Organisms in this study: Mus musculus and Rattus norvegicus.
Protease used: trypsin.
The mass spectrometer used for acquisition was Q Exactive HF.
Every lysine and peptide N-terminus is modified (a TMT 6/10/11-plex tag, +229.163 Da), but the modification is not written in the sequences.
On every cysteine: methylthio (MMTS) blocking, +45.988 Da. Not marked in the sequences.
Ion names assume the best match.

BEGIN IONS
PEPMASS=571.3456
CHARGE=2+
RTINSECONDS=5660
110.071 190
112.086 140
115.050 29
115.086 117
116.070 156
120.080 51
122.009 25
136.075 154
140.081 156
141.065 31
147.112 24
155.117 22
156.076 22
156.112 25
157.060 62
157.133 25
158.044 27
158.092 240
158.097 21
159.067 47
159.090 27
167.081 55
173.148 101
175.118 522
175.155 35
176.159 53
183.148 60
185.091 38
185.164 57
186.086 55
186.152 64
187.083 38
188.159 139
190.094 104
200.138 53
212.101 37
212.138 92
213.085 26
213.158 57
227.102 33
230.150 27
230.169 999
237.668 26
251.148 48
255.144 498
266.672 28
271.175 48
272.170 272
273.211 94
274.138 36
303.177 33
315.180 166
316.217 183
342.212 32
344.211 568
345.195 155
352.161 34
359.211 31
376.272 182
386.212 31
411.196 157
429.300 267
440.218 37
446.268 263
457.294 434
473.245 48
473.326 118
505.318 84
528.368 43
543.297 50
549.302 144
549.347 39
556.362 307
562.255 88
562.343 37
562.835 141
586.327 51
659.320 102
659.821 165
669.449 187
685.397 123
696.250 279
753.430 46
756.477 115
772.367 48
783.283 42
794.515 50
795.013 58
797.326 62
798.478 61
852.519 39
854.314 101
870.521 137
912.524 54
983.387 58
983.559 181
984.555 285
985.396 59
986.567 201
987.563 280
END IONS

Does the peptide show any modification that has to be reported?
Modifications to report: none.

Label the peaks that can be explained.
175.118 → y1
272.170 → y2
386.212 → y3
473.245 → y4
586.327 → y5
685.397 → y6
798.478 → y7
344.211 → b1
457.294 → b2
556.362 → b3
669.449 → b4
756.477 → b5
870.521 → b6
158.092 → y1-NH3
255.144 → y2-NH3
316.217 → a1
429.300 → a2
528.368 → a3
562.343 → p-H2O 2+
562.835 → p-NH3 2+
112.086 → imm R-NH3
230.169 → intact tag

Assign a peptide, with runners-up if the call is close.
NIVLSNPR, near certain, 99%

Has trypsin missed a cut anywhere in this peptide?
None.

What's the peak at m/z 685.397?
mz=685.397; ion=y6; description=the last 6 residues (VLSNPR), charge 1+

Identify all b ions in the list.
b1, b2, b3, b4, b5 and b6.

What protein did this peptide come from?
Enoyl-CoA hydratase domain-containing protein 3, mitochondrial (Echdc3, Q9D7J9, Mus musculus), residues 58 to 65 (shared; other genes: 1).